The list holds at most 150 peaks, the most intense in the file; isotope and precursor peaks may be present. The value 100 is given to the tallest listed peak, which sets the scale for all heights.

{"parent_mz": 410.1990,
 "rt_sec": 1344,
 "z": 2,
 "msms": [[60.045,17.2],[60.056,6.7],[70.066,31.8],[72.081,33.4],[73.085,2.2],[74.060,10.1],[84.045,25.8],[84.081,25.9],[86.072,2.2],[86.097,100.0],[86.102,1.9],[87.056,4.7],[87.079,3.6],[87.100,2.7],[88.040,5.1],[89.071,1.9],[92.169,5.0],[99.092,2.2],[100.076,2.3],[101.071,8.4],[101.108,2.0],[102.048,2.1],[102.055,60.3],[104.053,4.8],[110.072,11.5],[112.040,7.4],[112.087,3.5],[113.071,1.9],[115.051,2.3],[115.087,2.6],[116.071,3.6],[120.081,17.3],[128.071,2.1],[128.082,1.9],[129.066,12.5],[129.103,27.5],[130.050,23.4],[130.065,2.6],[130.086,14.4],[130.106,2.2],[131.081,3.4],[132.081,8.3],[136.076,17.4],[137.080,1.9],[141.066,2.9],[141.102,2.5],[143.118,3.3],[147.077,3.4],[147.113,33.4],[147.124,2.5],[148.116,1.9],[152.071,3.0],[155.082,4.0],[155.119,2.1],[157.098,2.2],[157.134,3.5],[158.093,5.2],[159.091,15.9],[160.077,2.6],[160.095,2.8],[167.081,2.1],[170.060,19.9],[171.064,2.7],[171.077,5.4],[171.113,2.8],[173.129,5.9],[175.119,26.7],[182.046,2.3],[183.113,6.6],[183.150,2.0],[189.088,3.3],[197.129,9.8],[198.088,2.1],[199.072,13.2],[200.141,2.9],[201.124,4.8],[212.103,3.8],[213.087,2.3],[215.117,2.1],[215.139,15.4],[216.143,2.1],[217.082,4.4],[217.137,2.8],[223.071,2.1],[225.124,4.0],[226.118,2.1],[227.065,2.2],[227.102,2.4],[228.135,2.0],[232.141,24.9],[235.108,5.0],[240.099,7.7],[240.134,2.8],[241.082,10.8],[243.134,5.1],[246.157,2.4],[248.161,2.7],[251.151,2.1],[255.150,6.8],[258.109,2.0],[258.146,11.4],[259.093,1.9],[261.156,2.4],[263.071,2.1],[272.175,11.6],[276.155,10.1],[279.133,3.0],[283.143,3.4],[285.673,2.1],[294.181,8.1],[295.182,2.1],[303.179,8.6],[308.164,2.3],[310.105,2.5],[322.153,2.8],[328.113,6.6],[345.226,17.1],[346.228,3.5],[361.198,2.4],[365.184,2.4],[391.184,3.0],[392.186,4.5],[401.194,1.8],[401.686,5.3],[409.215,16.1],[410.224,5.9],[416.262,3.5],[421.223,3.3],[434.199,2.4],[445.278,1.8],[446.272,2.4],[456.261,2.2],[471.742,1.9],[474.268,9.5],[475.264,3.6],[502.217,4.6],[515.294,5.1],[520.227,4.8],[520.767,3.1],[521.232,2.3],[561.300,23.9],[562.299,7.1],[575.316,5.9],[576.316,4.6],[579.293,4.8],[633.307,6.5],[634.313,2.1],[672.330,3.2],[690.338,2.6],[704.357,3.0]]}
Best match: (ac)-SESELGR 0.99
PTMs: acetylation on the N-terminus; Elemental formula: C32H54N10O15; Mass error: +7.8 ppm; Matched intensity: 35%; Bond coverage: 6 of 6; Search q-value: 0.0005; From protein: MICOS complex subunit Mic10 (Micos10, Q7TNS2); Location: 2-8; Measured neutral mass: 818.383 Da; Residues the ladder does not order: none
Labelled peaks:
y1 175.119
y2 232.141
y3 345.226
y4 474.268
y5 561.300
y6 690.338
b1 130.050
b2 259.093
y1-NH3 158.093
y2-NH3 215.117
y4-H2O 456.261
y6-H2O 672.330
b2-H2O 241.082
b3-H2O 328.113
a1 102.055
p-H2O++ 401.194
p-NH3++ 401.686
immonium S 60.045
immonium E-H2O 84.045
immonium L/I 86.097
immonium R-NH3 112.087
y3 isotope 346.228
y5 isotope 562.299

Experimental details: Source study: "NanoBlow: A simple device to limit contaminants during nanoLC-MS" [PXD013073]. Taxon: Mus musculus. The digesting enzyme was trypsin. Instrument: Q Exactive; fragmentation: HCD.